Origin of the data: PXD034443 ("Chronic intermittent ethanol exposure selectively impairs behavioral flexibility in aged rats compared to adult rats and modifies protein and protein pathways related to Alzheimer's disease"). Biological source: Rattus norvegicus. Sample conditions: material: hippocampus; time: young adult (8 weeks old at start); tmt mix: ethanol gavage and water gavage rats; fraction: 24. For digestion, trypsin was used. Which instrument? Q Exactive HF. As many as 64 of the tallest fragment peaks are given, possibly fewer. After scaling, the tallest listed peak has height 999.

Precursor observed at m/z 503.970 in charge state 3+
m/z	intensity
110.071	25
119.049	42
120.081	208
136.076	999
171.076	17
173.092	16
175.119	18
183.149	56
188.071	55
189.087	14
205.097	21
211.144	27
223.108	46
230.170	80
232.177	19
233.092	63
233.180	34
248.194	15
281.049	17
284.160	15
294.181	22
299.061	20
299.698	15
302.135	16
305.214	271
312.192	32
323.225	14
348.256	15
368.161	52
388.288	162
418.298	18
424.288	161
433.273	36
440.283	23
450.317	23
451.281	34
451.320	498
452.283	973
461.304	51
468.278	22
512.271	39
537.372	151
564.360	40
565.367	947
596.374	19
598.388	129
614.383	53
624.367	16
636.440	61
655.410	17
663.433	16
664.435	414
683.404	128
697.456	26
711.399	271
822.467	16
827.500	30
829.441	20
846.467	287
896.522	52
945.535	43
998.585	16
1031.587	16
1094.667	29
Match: [+304.2071]-FIVYS[-18.0106]YK[+304.2071]
Assignment confidence: 90%
Modified residues: a TMTpro tag on the N-terminus, dehydration on S5 and a TMTpro tag on K7
Theoretical neutral mass: 1508.8888 Da
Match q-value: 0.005
From protein: Glia maturation factor beta (Gmfb, Q63228)
Species: Rattus norvegicus
Residues the ladder does not order: none
Peak identities: 120.081 [F immonium], 136.076 [Y immonium], 205.097 [int(YS[-18.0106]-CO)], 233.092 [int(YS[-18.0106])], 305.214 [cleaved tag], 424.288 [a1+], 451.320 [y1+], 452.283 [b1+], 537.372 [a2+], 565.367 [b2+], 596.374 [y2-H2O+], 614.383 [y2+], 636.440 [a3+], 664.435 [b3+], 683.404 [y3+], 827.500 [b4+], 829.441 [y4-NH3+], 846.467 [y4+], 896.522 [b5+], 945.535 [y5+]